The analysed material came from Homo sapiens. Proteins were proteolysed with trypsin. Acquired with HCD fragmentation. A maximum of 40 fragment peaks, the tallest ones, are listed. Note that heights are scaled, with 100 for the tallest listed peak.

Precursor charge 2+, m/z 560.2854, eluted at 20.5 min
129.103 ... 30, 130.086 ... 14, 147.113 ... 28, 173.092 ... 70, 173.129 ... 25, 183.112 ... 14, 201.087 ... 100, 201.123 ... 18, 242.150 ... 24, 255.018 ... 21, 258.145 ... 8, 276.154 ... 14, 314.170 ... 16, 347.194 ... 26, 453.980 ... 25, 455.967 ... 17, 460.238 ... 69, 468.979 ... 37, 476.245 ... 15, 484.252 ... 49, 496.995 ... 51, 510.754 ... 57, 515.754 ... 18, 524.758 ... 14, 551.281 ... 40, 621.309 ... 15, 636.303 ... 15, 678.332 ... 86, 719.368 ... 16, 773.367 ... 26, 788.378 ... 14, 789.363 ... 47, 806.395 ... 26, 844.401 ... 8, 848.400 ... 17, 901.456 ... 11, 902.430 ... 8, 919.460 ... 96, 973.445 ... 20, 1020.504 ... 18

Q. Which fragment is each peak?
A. [(129.103, "y1-H2O"), (130.086, "y1-NH3"), (147.113, "y1"), (173.092, "a2"), (201.087, "b2"), (242.150, "internal LQ"), (258.145, "y2-H2O"), (276.154, "y2"), (314.170, "b3"), (347.194, "y3"), (460.238, "y8²⁺"), (484.252, "y4"), (515.754, "y9-H2O²⁺"), (524.758, "y9²⁺"), (551.281, "precursor-H2O²⁺"), (621.309, "y5"), (636.303, "b6"), (678.332, "y6"), (773.367, "b7"), (788.378, "y7-H2O"), (789.363, "y7-NH3"), (806.395, "y7"), (844.401, "b8"), (901.456, "y8-H2O"), (902.430, "y8-NH3"), (919.460, "y8"), (973.445, "b9")]

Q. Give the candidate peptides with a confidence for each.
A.
- AELQGHHAEK (90%)